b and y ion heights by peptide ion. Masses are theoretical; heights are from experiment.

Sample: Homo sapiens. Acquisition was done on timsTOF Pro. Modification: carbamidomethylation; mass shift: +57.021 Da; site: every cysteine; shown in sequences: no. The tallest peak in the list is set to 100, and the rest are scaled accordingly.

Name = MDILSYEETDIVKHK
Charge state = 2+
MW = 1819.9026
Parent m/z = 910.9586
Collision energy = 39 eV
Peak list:
723.338 | 86 = b6+
840.494 | 42 = y7+
852.381 | 46 = b7+
969.536 | 100 = y8+
981.423 | 68 = b8+
1098.579 | 90 = y9+

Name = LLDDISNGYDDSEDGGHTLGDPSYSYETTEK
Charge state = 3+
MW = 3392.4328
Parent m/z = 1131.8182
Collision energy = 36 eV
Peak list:
377.203 | 96 = y3+
457.229 | 50 = b4+
570.313 | 76 = b5+
771.388 | 100 = b7+
828.410 | 23 = b8+
857.389 | 38 = y7+
921.413 | 94 = y17++
991.473 | 28 = b9+
1009.435 | 82 = b19++
1201.991 | 46 = y22++

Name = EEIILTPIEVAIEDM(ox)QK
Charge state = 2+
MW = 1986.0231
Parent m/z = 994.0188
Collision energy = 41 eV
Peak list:
485.261 | 59 = b4+
598.345 | 100 = b5+
699.392 | 57 = b6+
909.529 | 53 = b8+
1191.593 | 86 = y10+
1389.693 | 61 = y12+

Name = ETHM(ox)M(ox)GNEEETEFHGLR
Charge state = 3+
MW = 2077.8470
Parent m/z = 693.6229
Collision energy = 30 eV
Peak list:
368.156 | 34 = b3+
559.267 | 100 = y9++
629.352 | 10 = y5+
719.249 | 34 = b6+
833.292 | 40 = b7+
859.442 | 45 = y7+

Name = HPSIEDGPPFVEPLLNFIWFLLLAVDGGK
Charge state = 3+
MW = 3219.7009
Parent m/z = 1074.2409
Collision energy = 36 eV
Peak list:
376.183 | 30 = y4+
475.251 | 86 = y5+
546.288 | 99 = y6+
588.788 | 89 = b11++
653.309 | 77 = b12++
659.372 | 39 = y7+
679.305 | 55 = b6+
701.836 | 71 = b13++
772.456 | 67 = y8+
814.920 | 95 = b15++
833.379 | 52 = b8+
885.540 | 50 = y9+
945.475 | 62 = b17++
958.556 | 48 = y17++
1002.017 | 100 = b18++
1032.609 | 63 = y10+
1077.500 | 73 = b10+
1095.057 | 72 = b19++
1168.591 | 13 = b20++
1218.688 | 8 = y11+
1305.611 | 26 = b12+
1331.772 | 39 = y12+
1338.217 | 66 = b23++

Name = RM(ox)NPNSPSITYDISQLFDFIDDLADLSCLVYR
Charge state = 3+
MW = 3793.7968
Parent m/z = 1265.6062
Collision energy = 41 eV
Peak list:
304.144 | 35 = b2+
338.182 | 81 = y2+
418.187 | 51 = b3+
437.251 | 36 = y3+
515.240 | 16 = b4+
550.335 | 39 = y4+
557.769 | 33 = b10++
629.282 | 10 = b5+
696.814 | 25 = b12++
710.365 | 64 = y5+
716.314 | 17 = b6+
720.345 | 34 = y12++
753.356 | 35 = b13++
796.872 | 21 = b14++
797.397 | 100 = y6+
850.422 | 31 = y14++
860.902 | 16 = b15++
900.399 | 26 = b8+
907.935 | 34 = y15++
910.482 | 35 = y7+
917.444 | 41 = b16++
981.469 | 14 = y16++
990.978 | 31 = b17++
1013.483 | 15 = b9+
1025.508 | 52 = y8+
1048.491 | 25 = b18++
1096.546 | 19 = y9+
1102.041 | 26 = y18++
1114.531 | 12 = b10+
1122.026 | 27 = b19++
1145.557 | 15 = y19++
1178.568 | 32 = b20++
1209.630 | 23 = y10+
1236.081 | 16 = b21++
1259.612 | 31 = y21++
1277.594 | 6 = b11+
1293.594 | 19 = b22++
1324.657 | 8 = y11+
1350.136 | 35 = b23++
1385.655 | 18 = b24++
1392.621 | 12 = b12+
1439.683 | 15 = y12+
1443.169 | 20 = b25++
1499.711 | 6 = b26++
1505.705 | 14 = b13+
1540.252 | 25 = y26++
1543.227 | 11 = b27++
1552.768 | 13 = y13+
1699.836 | 17 = y14+